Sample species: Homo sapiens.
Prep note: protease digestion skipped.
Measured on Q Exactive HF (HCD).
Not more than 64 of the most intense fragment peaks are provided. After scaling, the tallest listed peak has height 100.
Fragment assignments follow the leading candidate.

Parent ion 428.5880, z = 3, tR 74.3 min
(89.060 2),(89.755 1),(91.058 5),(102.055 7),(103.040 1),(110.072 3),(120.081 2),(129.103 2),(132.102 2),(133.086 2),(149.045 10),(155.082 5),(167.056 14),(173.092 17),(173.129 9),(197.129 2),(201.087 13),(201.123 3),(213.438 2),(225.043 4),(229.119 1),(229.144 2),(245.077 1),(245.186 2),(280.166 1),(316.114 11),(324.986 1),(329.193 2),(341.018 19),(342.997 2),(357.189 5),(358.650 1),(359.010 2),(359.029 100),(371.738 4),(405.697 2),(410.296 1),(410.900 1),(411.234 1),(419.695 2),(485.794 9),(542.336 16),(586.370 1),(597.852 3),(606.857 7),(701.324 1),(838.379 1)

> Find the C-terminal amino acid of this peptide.
L/I, leucine or isoleucine.

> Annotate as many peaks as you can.
132.10,y1
245.19,y2
586.37,y5
371.74,y6²⁺
485.79,y8²⁺
542.34,y9²⁺
606.86,y10²⁺
201.09,b2
597.85,y10-H2O²⁺
173.09,a2
102.06,immonium E

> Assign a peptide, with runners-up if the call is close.
AEIDLRQGRLL (0.99)

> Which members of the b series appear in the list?
b2.

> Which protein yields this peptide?
WD repeat-containing protein 74 (WDR74, Q6RFH5), residues 252 to 262.